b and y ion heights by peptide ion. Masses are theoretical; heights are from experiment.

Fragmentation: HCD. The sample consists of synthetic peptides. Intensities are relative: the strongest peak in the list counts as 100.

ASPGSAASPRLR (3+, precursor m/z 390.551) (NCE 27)
159.076 10 b2+
175.119 4 y1+
350.217 3 y6++
385.735 4 y7++
429.251 22 y8++
457.762 100 y9++
506.288 95 y10++
549.804 3 y11++

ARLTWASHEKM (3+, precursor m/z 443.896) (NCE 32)
150.058 42 y1+
228.146 23 b2+
272.631 23 y4++
278.153 15 y2+
314.682 6 b5++
316.147 17 y5++
341.230 12 b3+
351.666 10 y6++
407.196 17 y3+
442.277 100 b4+
462.246 17 b8++
526.767 36 b9++
544.255 29 y4+
590.815 25 b10++
628.357 64 b5+
631.287 53 y5+
699.394 41 b6+
702.324 26 y6+
786.426 45 b7+
888.403 9 y7+

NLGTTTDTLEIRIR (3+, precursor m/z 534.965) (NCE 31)
175.119 4 y1+
228.134 9 b2+
279.198 2 y4++
285.156 2 b3+
288.203 1 y2+
450.785 17 y7++
508.298 3 y8++
557.388 3 y4+
558.822 7 y9++
609.346 12 y10++
659.870 13 y11++
688.381 100 y12++
744.923 4 y13++

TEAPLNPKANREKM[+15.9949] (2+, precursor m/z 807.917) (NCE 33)
231.098 40 b2+
302.135 21 b3+
399.187 9 b4+
495.263 8 y8++
512.271 5 b5+
552.285 18 y9++
626.314 10 b6+
657.353 100 y11++
692.872 64 y12++
725.394 21 b13++
764.372 14 y6+
989.520 88 y8+
1103.563 16 y9+
1216.647 10 y10+
1313.699 15 y11+

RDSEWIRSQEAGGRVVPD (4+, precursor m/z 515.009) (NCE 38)
134.045 10 y1+
231.098 62 y2+
272.135 4 b2+
330.166 3 y3+
337.648 2 b5++
359.167 3 b3+
472.241 7 b7++
488.210 13 b4+
515.757 5 b8++
543.601 100 b14+++
576.624 40 b15+++
579.786 19 b9++
585.336 1 y5+
609.647 20 b16+++
642.357 3 y6+
644.307 22 b10++
674.289 7 b5+
679.826 3 b11++
692.371 2 y13++
699.378 19 y7+
708.337 2 b12++
736.847 6 b13++
770.416 5 y8+
785.410 2 y14++
787.373 2 b6+
864.432 1 b15++

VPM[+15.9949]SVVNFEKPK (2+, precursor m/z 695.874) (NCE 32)
147.113 16 y1+
197.128 11 b2+
244.166 58 y2+
344.164 3 b3+
372.261 16 y3+
431.196 12 b4+
501.303 5 y4+
524.295 4 y9++
530.264 13 b5+
597.813 11 y10++
629.333 4 b6+
646.339 100 y11++
648.372 6 y5+
743.376 3 b7+
762.414 18 y6+
861.483 29 y7+
890.444 2 b8+
960.551 8 y8+
1019.487 6 b9+
1047.583 33 y9+
1194.619 13 y10+

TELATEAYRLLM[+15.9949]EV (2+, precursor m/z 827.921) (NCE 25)
231.098 100 b2+
247.129 14 y2+
344.182 77 b3+
394.164 90 y3+
415.219 40 b4+
507.248 14 y4+
516.266 18 b5+
518.259 13 b9++
704.861 41 b12++
716.346 20 b7+
769.382 29 b13++
776.433 36 y6+
879.409 12 b8+
939.497 53 y7+
1010.534 47 y8+
1035.510 32 b9+
1139.577 52 y9+
1148.595 26 b10+
1240.624 81 y10+
1261.679 74 b11+
1311.661 46 y11+
1408.714 29 b12+
1424.745 16 y12+

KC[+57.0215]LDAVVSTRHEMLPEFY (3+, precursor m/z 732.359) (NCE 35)
182.081 83 y1+
289.133 17 b2+
329.150 76 y2+
402.217 8 b3+
458.192 2 y3+
517.244 17 b4+
555.245 30 y4+
565.803 4 b10++
588.281 11 b5+
611.290 5 y9++
634.332 12 b11++
668.329 3 y5+
687.349 22 b6+
698.854 48 b12++
764.374 78 b13++
786.418 6 b7+
820.916 100 b14++
869.442 6 b15++
933.964 29 b16++
1007.498 3 b17++
1130.599 2 b10+

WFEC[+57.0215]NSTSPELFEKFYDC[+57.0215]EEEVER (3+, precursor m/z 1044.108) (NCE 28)
175.119 34 y1+
304.162 14 y2+
334.155 83 b2+
403.230 24 y3+
463.198 43 b3+
532.273 19 y4+
623.228 12 b4+
661.315 19 y5+
737.271 7 b5+
752.325 22 y11++
790.358 10 y6+
816.846 16 y12++
890.380 24 y13++
946.922 21 y14++
950.388 100 y7+
1059.970 90 y16++
1065.415 72 y8+
1103.486 47 y17++
1154.010 34 y18++
1197.526 31 y19++
1228.479 86 y9+
1254.547 33 y20++
1334.562 52 y21++
1375.547 76 y10+
1399.084 40 y22++
1472.618 10 y23++
1503.642 24 y11+
1632.685 16 y12+
1779.753 12 y13+

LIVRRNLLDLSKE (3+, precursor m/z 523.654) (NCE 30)
148.060 51 y1+
227.175 2 b2+
276.155 10 y2+
319.727 1 b5++
363.187 2 y3+
376.748 2 b6++
476.271 6 y4+
489.832 1 b8++
547.346 85 b9++
591.298 2 y5+
603.888 25 b10++
647.404 100 b11++
704.383 1 y6+
711.451 80 b12++

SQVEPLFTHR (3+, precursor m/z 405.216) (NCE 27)
156.593 1 y2++
175.119 14 y1+
207.116 3 y3++
216.098 44 b2+
280.651 10 y4++
312.178 14 y2+
315.166 7 b3+
337.193 3 y5++
385.719 100 y6++
413.226 46 y3+
444.209 7 b4+
450.240 2 y7++
499.775 3 y8++
541.262 4 b5+
560.294 73 y4+
654.346 3 b6+
673.378 17 y5+
770.431 47 y6+
899.473 2 y7+